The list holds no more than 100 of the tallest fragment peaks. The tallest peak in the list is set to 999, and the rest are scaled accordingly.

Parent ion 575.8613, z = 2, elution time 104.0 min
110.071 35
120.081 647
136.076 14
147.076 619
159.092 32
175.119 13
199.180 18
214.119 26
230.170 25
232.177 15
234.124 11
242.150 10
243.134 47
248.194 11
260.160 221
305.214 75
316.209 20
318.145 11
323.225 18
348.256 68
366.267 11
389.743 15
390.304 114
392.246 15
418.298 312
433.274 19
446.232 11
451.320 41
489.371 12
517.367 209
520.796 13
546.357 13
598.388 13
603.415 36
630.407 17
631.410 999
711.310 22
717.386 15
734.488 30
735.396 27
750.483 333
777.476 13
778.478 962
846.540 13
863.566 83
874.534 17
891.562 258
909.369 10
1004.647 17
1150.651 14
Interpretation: (+304.21)-IVNFLLQ 0.99
Modifications: a TMTpro tag on the N-terminus; Chemical formula: C49[13C]7H92N10[15N]2O13; Error: -0.2 ppm; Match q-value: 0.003; Measured neutral mass: 1149.708 Da; Peptide ends: one end was not made by the enzyme
Fragment annotation: 631.410 b3; 778.478 b4; 120.081 imm. F; 147.076 y1; 750.483 a4; 418.298 b1; 891.562 b5; 260.160 y2; 517.367 b2; 390.304 a1; 863.566 a5; 305.214 intact tag; 243.134 y2-NH3; 603.415 a3; 214.119 int VN; 874.534 b5-NH3; 1004.647 b6; 489.371 a2; 242.150 y2-H2O

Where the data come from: The sample analysed here came from Rattus norvegicus. Conditions of this sample: material: hippocampus; time: aged (70 weeks old at start); tmt mix: ethanol gavage and water gavage rats; fraction: 23. Peptides were generated by digestion with trypsin. MS used: Q Exactive HF.